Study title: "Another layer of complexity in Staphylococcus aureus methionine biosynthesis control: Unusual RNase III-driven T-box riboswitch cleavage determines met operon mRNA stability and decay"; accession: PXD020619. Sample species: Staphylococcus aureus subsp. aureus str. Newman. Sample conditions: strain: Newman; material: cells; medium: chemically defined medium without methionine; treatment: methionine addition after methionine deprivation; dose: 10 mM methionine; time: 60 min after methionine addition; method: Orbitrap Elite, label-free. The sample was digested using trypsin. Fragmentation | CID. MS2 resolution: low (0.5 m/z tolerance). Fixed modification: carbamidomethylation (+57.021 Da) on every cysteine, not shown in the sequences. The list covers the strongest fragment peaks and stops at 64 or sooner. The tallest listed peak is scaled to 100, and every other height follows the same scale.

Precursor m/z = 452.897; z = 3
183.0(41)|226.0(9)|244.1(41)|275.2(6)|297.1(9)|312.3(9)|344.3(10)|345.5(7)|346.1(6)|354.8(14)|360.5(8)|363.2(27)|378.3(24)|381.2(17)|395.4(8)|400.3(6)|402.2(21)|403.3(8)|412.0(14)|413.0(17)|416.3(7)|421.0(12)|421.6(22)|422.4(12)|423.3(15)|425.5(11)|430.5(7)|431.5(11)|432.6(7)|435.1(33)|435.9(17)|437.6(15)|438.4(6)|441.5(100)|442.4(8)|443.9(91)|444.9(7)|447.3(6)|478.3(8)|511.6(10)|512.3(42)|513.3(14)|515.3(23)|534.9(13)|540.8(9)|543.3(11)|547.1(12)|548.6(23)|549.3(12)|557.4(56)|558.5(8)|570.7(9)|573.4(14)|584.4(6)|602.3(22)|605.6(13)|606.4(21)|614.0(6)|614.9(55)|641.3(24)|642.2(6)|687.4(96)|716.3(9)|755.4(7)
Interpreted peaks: 557.4 is b9²⁺, 614.9 is y10²⁺, 512.3 is y4, 244.1 is y2, 378.3 is y6²⁺, 641.3 is y5, 515.3 is b4, 421.6 is y7²⁺, 602.3 is b5, 402.2 is b3, 381.2 is y3, 423.3 is b7²⁺, 513.3 is y4 13C, 534.9 is y9²⁺, 716.3 is b6, 403.3 is b3 13C, 478.3 is y8²⁺, 755.4 is y6, 642.2 is y5 13C
Peptide matches:
* KCILSNEMHPK: almost certain, 99%
Modifications: only the fixed ones
Theoretical neutral mass: 1355.6690 Da
Matched intensity: 35%
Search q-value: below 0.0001
Residues whose order the peaks leave open: P10-K11